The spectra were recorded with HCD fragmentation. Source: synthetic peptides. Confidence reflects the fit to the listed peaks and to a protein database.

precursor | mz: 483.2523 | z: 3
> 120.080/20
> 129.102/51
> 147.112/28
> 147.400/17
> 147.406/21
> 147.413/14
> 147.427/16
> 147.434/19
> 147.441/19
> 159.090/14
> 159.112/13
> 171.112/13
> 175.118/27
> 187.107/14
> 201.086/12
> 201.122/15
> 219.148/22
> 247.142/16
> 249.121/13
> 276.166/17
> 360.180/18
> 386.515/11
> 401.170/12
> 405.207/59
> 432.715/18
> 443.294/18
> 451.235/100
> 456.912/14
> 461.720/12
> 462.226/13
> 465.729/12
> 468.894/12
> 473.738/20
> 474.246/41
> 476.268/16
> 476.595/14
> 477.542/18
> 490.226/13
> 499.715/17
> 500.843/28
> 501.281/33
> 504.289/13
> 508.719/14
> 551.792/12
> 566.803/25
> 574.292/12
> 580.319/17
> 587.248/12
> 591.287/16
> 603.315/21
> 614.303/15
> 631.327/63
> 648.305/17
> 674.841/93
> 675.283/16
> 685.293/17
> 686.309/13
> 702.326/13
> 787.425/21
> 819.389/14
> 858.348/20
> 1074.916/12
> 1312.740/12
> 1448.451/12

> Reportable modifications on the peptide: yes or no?
No modifications to list.

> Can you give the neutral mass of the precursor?
Neutral mass = 3 × (m/z − 1.00728) = 1446.735 Da.

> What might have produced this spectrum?
VSEMTISQEPKAK [secure, 99%]

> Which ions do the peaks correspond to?
| m/z | ion |
|---|---|
| 674.84 | y12^2 |
| 631.33 | y11^2 |
| 129.10 | y1-18 |
| 501.28 | y9^2 |
| 147.11 | y1 |
| 566.80 | y10^2 |
| 787.43 | y7 |
| 443.29 | y4 |
| 201.12 | y2-17 |
| 187.11 | b2 |
| 159.11 | a2 |
Likely interfering peptide: VGREDEDGWETR, 3+, precursor 483.55. Ions: y1 175.12, y2 276.17, y3 405.21, y4 591.29, y5 648.31, b6 686.31, b8 858.35